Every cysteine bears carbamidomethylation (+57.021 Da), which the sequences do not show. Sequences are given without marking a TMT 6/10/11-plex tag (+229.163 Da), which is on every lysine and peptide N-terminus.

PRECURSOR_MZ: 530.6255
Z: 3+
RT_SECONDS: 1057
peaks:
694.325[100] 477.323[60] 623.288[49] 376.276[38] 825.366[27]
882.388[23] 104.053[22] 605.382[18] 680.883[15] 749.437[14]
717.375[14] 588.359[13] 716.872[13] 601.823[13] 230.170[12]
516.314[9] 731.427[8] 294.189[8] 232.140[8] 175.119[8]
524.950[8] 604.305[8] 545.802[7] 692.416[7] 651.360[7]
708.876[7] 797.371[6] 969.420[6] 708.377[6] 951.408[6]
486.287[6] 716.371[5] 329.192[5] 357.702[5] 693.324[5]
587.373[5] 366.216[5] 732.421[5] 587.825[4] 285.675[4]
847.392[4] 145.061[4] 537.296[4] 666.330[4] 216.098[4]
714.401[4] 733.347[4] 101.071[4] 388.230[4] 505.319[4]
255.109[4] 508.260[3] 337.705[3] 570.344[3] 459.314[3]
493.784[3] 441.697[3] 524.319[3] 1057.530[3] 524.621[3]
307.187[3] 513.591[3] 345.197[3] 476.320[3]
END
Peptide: FRPLNESEVNR, 0.90
Chemical formula: C66[13C]4H113N20[15N]O21
Calculated monoisotopic mass: 1588.8524 Da
Precursor error: +1.4 ppm
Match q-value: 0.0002
Organism: Homo sapiens
Observed mass: 1588.855 Da
Stretches of unproven order: F1-R2, P3-L4
Peak annotations:
175.119,y1
230.170,intact tag
307.187,b3-NH3^2+
388.230,y3
493.784,b6^2+
516.314,b2-NH3
524.621,precursor-H2O^3+
524.950,precursor-NH3^3+
537.296,b7^2+
601.823,b8^2+
604.305,y5
651.360,b9^2+
708.377,b10^2+
708.876,b10^2+ iso1
733.347,y6
847.392,y7
1057.530,y9

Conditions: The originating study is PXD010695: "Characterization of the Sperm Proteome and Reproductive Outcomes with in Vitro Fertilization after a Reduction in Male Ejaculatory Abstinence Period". Sample species: Homo sapiens. The sample: material: sperm from semen; clinical group: normal. The digest was prepared with trypsin. Instrument used: Orbitrap Fusion. Fragmentation used: HCD.